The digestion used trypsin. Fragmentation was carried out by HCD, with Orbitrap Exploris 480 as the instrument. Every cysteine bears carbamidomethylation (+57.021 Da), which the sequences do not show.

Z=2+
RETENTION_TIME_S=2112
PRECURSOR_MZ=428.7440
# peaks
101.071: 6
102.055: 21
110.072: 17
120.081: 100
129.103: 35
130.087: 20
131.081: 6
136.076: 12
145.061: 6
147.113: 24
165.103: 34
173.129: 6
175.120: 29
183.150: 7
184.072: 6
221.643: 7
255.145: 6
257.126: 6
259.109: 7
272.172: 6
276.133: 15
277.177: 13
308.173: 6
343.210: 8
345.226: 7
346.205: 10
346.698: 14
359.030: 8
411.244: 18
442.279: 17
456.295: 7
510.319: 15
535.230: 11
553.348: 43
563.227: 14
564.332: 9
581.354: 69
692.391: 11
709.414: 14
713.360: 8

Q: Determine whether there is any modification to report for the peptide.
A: Negative.

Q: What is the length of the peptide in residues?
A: It contains 7 residues.

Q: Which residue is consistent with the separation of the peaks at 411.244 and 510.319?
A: The residue mass of valine (V) is 99.068, which matches the gap of 99.075.

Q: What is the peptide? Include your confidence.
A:
  FQAVHVR, probability 99%

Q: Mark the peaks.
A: 175.120 [y1], 411.244 [y3], 510.319 [y4], 581.354 [y5], 709.414 [y6], 276.133 [b2], 564.332 [y5-NH3], 692.391 [y6-NH3], 346.698 [y6-NH3^2+], 259.109 [b2-NH3], 308.173 [int AVH], 101.071 [immonium Q], 110.072 [immonium H], 120.081 [immonium F]

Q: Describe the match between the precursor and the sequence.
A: Referenced to the computed m/z of 428.7430, the error is +2.2 ppm.

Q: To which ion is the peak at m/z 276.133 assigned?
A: That peak, m/z 276.133, is b2: the first 2 residues (FQ), charge 1+.

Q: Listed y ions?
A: y1, y3, y4, y5 and y6.